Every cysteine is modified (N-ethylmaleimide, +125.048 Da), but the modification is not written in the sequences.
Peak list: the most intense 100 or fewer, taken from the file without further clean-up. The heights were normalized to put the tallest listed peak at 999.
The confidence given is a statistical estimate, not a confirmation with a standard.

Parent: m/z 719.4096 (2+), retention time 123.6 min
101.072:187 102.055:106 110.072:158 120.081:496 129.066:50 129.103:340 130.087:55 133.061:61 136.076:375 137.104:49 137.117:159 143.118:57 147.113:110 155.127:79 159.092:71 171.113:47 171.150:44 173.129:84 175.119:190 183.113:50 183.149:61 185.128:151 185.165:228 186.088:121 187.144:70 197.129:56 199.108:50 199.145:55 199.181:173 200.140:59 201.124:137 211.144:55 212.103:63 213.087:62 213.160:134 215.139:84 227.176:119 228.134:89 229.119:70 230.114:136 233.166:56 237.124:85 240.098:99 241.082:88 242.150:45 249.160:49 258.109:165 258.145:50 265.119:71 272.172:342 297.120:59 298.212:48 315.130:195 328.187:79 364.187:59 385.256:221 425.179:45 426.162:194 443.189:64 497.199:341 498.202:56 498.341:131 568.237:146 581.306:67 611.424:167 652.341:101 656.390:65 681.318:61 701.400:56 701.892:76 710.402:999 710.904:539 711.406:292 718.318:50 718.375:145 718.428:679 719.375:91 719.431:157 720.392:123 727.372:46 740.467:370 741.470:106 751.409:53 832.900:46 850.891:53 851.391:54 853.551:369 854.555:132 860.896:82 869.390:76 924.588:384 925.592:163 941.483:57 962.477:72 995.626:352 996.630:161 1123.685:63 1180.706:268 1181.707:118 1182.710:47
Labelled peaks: 175.119 [y1], 272.172 [y2], 385.256 [y3], 498.341 [y4], 611.424 [y5], 740.467 [y6], 853.551 [y7], 924.588 [y8], 995.626 [y9], 1123.685 [y10], 1180.706 [y11], 258.109 [b2], 315.130 [b3], 443.189 [b4], 240.098 [b2-H2O], 241.082 [b2-NH3], 297.120 [b3-H2O], 425.179 [b4-H2O], 426.162 [b4-NH3], 497.199 [b5-NH3], 568.237 [b6-NH3], 681.318 [b7-NH3], 101.072 [a1], 230.114 [a2], 710.402 [precursor-H2O^2], 183.149 [internal LP-CO], 185.128 [internal AI], 186.088 [internal GQ], 199.181 [internal LL-CO], 211.144 [internal LP], 227.176 [internal LL], 102.055 [imm(E)], 498.202 [b5-NH3+i], 710.904 [precursor-H2O^2+i], 711.406 [precursor-H2O^2+2i], 741.470 [y6+i], 854.555 [y7+i], 925.592 [y8+i], 996.630 [y9+i], 1181.707 [y11+i], 1182.710 [y11+2i]
Top hit: QEGQAAIELLLPR
Match confidence: 99%
PTMs: none | Theoretical neutral mass: 1436.7987 Da | Precursor mass error: +4.1 ppm | Share of listed intensity explained: 57% | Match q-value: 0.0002 | Precursor neutral mass: 1436.805 Da | Residues whose order the peaks leave open: Q1-E2

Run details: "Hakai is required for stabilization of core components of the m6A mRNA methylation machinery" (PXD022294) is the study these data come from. Sample organism: Drosophila melanogaster. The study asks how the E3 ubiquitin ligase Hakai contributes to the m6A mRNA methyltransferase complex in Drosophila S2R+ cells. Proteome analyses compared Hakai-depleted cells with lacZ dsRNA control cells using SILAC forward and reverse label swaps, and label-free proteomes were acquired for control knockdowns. Recorded for this sample: strain: S2R+; material: cells; silac mix: Hakai knockdown (heavy) vs lacZ control knockdown (light), forward. Digested with trypsin. Run on Q Exactive Plus, fragmented with HCD.